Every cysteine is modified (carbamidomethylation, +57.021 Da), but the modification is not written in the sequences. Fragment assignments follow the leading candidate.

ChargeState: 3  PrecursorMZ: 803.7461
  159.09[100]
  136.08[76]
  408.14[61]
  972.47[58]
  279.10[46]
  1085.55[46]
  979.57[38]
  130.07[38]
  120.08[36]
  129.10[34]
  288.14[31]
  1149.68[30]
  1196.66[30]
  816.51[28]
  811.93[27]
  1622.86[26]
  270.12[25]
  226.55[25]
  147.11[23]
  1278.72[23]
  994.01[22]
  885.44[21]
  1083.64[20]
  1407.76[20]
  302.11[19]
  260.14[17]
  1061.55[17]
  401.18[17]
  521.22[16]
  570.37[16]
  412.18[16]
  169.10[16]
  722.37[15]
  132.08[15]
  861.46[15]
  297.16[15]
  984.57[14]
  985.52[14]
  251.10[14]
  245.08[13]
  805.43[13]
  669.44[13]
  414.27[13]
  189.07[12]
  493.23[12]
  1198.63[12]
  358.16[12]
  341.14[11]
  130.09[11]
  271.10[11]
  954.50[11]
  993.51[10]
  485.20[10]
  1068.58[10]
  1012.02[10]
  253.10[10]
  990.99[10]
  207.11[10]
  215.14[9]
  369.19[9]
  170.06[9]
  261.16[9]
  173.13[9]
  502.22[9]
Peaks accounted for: 120.08 imm. F, 129.10 y1-H2O, 130.09 y1-NH3, 136.08 imm. Y, 147.11 y1, 159.09 imm. W, 169.10 int(PA), 260.14 a2, 270.12 b2-H2O, 288.14 b2, 302.11 int(DW), 369.19 b3-H2O, 401.18 int(VDW), 414.27 y4, 502.22 b4, 570.37 y5, 669.44 y6, 811.93 y14^2, 816.51 y7, 861.46 y15^2, 954.50 y16^2, 979.57 y8, 1012.02 y17^2, 1061.55 y18^2, 1149.68 y10, 1278.72 y11, 1407.76 y12, 1622.86 y14
Call: WTVDWVSQEEGLYFVRPAVK - 99%
Modified residues: none; Elemental formula: C114H165N27O31; Monoisotopic mass: 2408.2165 Da; Error: -0.0 ppm; Share of listed intensity explained: 51%; Protein: Uncharacterized protein family (UPF0153) (Ferpe_0621, H9UB57); Protein's organism: Fervidobacterium pennivorans; Precursor neutral mass: 2408.216 Da; Order not fixed by the main ion series: W1-T2, S7-Q8, G11-L12, P17-V19
Likely interfering peptide: YDEIISYGEEFLK, 2+, precursor 803.39. Ions: 279.10 b2, 408.14 b3, 521.22 b4, 722.37 y6, 885.44 y7, 972.47 y8, 1085.55 y9, 1198.63 y10

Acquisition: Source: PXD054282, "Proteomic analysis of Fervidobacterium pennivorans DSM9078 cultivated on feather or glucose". Derived from Fervidobacterium pennivorans DSM 9078. Recorded for this sample: strain: DSM 9078; genome: CP003260. Protease for the digest: trypsin. MS instrument: Orbitrap Exploris 480.